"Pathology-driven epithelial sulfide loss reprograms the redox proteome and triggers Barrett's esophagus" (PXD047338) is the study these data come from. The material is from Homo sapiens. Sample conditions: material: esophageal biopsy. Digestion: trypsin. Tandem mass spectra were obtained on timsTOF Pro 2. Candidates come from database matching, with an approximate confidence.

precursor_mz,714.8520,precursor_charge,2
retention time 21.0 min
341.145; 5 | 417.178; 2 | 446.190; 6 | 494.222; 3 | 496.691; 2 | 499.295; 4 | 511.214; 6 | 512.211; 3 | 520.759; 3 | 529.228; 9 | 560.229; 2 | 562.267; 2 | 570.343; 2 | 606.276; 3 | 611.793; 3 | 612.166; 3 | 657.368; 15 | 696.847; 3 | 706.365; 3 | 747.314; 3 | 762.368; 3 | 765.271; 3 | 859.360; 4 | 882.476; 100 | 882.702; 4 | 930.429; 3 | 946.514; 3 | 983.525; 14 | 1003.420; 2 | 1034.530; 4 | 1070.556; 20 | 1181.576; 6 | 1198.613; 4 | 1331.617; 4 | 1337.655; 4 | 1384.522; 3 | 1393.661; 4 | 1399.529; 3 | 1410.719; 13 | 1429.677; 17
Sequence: ETQSTPQSAPQVR 99%
Modified residues: none
Chemical formula: C58H97N19O23
Theoretical neutral mass: 1427.7005 Da
Precursor error: -7.7 ppm
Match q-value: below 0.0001
Species: Homo sapiens
Ions assigned:
341.145; 5 b3-H2O+ | 417.178; 2 ? | 446.190; 6 b4+ | 494.222; 3 ? | 496.691; 2 ? | 499.295; 4 y4+ | 511.214; 6 ? | 512.211; 3 ? | 520.759; 3 ? | 529.228; 9 b5-H2O+ | 560.229; 2 ? | 562.267; 2 ? | 570.343; 2 y5+ | 606.276; 3 ? | 611.793; 3 ? | 612.166; 3 ? | 657.368; 15 y6+ | 696.847; 3 ? | 706.365; 3 ? | 747.314; 3 ? | 762.368; 3 ? | 765.271; 3 ? | 859.360; 4 ? | 882.476; 100 y8+ | 882.702; 4 ? | 930.429; 3 ? | 946.514; 3 ? | 983.525; 14 y9+ | 1003.420; 2 ? | 1034.530; 4 ? | 1070.556; 20 y10+ | 1181.576; 6 y11-NH3+ | 1198.613; 4 y11+ | 1331.617; 4 ? | 1337.655; 4 ? | 1384.522; 3 ? | 1393.661; 4 ? | 1399.529; 3 ? | 1410.719; 13 ? | 1429.677; 17 ?